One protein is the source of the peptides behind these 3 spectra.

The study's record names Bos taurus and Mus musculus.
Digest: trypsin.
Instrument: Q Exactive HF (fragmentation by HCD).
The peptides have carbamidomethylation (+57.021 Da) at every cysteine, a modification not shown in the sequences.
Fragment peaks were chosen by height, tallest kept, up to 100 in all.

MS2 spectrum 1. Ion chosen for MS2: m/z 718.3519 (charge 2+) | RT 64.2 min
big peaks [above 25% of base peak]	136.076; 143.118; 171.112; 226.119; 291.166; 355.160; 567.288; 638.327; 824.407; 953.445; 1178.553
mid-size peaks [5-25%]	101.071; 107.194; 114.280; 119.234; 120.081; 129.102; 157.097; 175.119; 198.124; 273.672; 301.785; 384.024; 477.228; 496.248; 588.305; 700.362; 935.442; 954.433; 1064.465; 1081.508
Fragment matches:
175.119	y(1)
496.248	y(4)
567.288	y(5)
638.327	y(6)
824.407	y(7)
953.445	y(8)
477.228	y(8)²⁺
1081.508	y(9)
1178.553	y(10)
171.112	b(2)
935.442	y(8)-H2O
1064.465	y(9)-NH3
143.118	a(2)
198.124	int PQ-CO
226.119	int PQ
355.160	int PQE
101.071	Imm-Q
136.076	Imm-Y
Matches:
1. GLSPQEWAAYTGR - 99%

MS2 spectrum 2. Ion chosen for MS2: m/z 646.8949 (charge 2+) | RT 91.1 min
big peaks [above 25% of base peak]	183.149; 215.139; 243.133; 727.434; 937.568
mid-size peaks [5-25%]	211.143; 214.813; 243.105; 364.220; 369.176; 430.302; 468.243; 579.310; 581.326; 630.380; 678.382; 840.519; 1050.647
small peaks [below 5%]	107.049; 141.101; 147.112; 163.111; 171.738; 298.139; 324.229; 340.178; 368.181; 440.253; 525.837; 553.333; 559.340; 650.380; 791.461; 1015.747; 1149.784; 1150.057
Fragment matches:
147.112	y(1)
430.302	y(4)
559.340	y(5)
630.380	y(6)
727.434	y(7)
364.220	y(7)²⁺
840.519	y(8)
937.568	y(9)
1050.647	y(10)
243.133	b(2)
215.139	a(2)
183.149	int LP-CO
211.143	int LP
298.139	int PAE
324.229	int LPL
369.176	int PAEA
468.243	int PAEAV
579.310	int PLPAEA
581.326	int PAEAVL
Matches:
1. LELPLPAEAVLK - 99%

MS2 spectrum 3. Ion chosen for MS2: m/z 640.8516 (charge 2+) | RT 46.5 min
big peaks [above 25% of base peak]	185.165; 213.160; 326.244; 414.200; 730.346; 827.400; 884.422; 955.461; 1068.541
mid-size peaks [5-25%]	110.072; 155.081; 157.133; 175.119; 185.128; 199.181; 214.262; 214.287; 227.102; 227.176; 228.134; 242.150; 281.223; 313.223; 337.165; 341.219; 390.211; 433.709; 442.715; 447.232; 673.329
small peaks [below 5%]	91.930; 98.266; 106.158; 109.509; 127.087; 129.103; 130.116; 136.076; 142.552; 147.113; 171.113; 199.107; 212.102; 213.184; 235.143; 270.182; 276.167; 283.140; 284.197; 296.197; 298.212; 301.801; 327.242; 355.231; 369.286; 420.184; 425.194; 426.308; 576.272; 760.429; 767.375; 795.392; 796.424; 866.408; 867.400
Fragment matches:
175.119	y(1)
276.167	y(2)
390.211	y(4)
447.232	y(5)
576.272	y(6)
673.329	y(7)
337.165	y(7)²⁺
730.346	y(8)
827.400	y(9)
414.200	y(9)²⁺
884.422	y(10)
442.715	y(10)²⁺
955.461	y(11)
1068.541	y(12)
213.160	b(2)
326.244	b(3)
866.408	y(10)-H2O
867.400	y(10)-NH3
433.709	y(10)-H2O²⁺
185.165	a(2)
127.087	int GP-CO
155.081	int GP
157.133	int LA-CO
185.128	int LA
199.107	int PE-CO
199.181	int LL-CO
212.102	int GPG
227.102	int PE
227.176	int LL
242.150	int LAG
283.140	int AGPG
298.212	int LLA
355.231	int LLAG
Matches:
1. VLLAGPGPEGGGTR - 99%

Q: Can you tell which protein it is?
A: Ankyrin repeat domain-containing protein 33B (Ankrd33b, Q3U0L2, Mus musculus).

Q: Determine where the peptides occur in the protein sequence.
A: VLLAGPGPEGGGTR (2-15), GLSPQEWAAYTGR (220-232), LELPLPAEAVLK (257-268).

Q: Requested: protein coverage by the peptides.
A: 39 of 486 residues covered (8%).